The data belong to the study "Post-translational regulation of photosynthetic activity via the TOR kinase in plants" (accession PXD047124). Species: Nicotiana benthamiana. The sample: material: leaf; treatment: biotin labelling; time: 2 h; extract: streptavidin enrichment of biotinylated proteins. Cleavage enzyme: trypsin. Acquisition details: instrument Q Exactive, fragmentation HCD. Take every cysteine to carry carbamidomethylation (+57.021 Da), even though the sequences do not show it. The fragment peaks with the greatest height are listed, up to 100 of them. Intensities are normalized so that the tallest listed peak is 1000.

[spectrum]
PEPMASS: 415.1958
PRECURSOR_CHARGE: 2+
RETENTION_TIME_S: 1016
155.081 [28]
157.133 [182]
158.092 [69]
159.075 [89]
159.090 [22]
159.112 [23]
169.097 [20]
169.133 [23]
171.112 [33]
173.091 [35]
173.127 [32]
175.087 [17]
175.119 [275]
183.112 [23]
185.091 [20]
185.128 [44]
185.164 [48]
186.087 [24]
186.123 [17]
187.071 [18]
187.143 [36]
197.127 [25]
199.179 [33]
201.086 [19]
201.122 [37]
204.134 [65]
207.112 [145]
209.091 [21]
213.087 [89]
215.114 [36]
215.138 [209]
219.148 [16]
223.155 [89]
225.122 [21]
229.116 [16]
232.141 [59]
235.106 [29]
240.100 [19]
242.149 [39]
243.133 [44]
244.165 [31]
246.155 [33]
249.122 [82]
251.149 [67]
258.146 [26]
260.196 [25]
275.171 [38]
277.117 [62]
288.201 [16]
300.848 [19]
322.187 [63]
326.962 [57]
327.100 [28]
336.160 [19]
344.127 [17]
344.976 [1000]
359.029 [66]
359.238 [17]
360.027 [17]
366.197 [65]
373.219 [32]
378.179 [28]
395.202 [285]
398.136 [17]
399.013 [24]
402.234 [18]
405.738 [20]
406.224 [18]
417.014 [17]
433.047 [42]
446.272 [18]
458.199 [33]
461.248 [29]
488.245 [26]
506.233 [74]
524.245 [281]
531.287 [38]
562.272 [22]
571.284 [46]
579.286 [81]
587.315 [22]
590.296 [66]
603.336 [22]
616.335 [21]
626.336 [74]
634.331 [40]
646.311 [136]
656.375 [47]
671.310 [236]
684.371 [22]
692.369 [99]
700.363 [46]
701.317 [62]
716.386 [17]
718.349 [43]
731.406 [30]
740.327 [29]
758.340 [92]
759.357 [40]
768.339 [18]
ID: ASFEYGR
Confidence in the match: very high, 99%
Molecular formula: C37H52N10O12
Monoisotopic mass: 828.3766 Da
Precursor mass error: +0.5 ppm
Precursor neutral mass: 828.377 Da
Stretches of unproven order: none
Matched peaks: 158.092 = y1-NH3 | 159.075 = b2 | 175.119 = y1 | 215.114 = y2-NH3 | 232.141 = y2 | 336.160 = y5²⁺ | 378.179 = y3-NH3 | 395.202 = y3 | 506.233 = y4-H2O | 524.245 = y4 | 671.310 = y5 | 740.327 = y6-H2O | 758.340 = y6